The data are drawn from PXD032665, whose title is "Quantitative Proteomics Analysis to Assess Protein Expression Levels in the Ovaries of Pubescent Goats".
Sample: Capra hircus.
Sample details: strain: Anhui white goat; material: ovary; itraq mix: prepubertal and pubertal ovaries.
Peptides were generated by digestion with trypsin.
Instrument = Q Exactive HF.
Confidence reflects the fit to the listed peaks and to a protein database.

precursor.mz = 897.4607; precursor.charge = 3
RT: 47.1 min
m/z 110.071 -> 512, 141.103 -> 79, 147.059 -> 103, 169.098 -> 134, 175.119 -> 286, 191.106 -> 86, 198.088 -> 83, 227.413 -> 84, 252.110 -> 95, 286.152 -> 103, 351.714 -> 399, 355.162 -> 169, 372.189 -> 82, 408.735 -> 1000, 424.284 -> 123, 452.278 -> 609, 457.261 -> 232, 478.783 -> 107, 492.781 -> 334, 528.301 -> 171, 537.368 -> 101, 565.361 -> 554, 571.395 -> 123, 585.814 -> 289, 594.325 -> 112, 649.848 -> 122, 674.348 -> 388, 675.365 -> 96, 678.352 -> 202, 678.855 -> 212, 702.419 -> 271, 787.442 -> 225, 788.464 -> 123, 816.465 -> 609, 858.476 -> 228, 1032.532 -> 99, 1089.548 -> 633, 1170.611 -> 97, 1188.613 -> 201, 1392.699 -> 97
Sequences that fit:
1. [+304.2054]-FLHNPAADQGFVGC[+71.0371]ALGSNIQR (0.90)
Mass error: -3.7 ppm; Intensity explained: 92%; Bond coverage: 17 of 21; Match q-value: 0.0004; Measured neutral mass: 2689.360 Da; Order not fixed by the main ion series: G17-Q21
Peak assignments:
m/z 175.119: y1
m/z 674.348: y6
m/z 787.442: y7
m/z 858.476: y8
m/z 1032.532: y9
m/z 1089.548: y10
m/z 1188.613: y11
m/z 1392.699: y13
m/z 452.278: b1
m/z 565.361: b2
m/z 702.419: b3
m/z 351.714: b3^2
m/z 816.465: b4
m/z 408.735: b4^2
m/z 457.261: b5^2
m/z 492.781: b6^2
m/z 528.301: b7^2
m/z 1170.611: b8
m/z 585.814: b8^2
m/z 649.848: b9^2
m/z 678.352: b10^2
m/z 286.152: y2-NH3
m/z 424.284: a1
m/z 537.368: a2
m/z 788.464: a4
m/z 141.103: int PA-CO
m/z 169.098: int PA
m/z 252.110: int HN
m/z 355.162: int PAAD
m/z 372.189: int LGSN
m/z 110.071: immonium H
m/z 678.855: b10^2 M+1